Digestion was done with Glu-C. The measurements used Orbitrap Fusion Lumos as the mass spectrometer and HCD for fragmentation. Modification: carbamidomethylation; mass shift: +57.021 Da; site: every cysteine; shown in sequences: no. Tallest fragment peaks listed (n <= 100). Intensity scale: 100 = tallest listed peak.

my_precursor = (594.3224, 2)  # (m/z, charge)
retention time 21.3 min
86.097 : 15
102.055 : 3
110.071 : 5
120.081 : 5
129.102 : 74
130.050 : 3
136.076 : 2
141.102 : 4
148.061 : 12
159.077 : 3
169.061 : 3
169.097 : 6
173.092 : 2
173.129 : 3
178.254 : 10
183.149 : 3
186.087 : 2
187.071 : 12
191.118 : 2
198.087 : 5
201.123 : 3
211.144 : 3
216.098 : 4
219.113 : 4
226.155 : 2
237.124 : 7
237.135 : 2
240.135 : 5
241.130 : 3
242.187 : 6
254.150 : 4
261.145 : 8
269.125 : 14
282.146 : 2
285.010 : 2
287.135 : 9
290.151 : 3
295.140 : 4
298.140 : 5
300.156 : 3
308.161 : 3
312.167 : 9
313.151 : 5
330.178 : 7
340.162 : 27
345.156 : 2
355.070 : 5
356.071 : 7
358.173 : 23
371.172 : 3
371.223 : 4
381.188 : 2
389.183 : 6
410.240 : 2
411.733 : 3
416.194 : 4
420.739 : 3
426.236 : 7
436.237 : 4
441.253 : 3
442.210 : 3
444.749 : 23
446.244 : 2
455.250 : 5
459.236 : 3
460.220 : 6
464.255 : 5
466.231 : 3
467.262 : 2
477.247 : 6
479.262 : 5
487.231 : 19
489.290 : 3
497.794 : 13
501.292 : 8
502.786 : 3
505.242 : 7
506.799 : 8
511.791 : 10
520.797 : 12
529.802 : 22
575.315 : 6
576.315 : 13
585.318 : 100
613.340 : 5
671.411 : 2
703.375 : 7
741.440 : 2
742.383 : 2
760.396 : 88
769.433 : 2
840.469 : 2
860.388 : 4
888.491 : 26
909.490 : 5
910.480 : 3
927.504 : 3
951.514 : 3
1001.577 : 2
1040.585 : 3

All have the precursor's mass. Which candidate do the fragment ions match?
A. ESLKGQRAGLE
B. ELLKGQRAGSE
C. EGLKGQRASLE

The answer is C, EGLKGQRASLE. The b and y ion matches total 7 for A, 4 for B and 19 for C.

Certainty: 0.99
Assignments: precursor-H2O^2 at 585.318, y7 at 760.396, y8 at 888.491, y8^2 at 444.749, y10^2 at 529.802, imm. L/I at 86.097, b10^2 at 520.797, y1 at 148.061, b2 at 187.071, b10-H2O^2 at 511.791, y2 at 261.145, y9^2 at 501.292, y6 at 703.375, y5 at 575.315, int(LK) at 242.187, b9-H2O^2 at 455.250, b9^2 at 464.255, b9-H2O at 909.490, y8-NH3^2 at 436.237, b8^2 at 420.739, a1 at 102.055, int(SL-CO) at 173.129, b2-H2O at 169.061, int(SL) at 201.123, b8-H2O^2 at 411.733, b3 at 300.156, b9 at 927.504, y1-H2O at 130.050, b9-NH3 at 910.480, b10 at 1040.585, a2 at 159.077, b4-H2O at 410.240, b5-H2O at 467.262, a7 at 741.440, y7-H2O at 742.383, b8 at 840.469, y9 at 1001.577, b3-H2O at 282.146, int(GQ) at 186.087, b7 at 769.433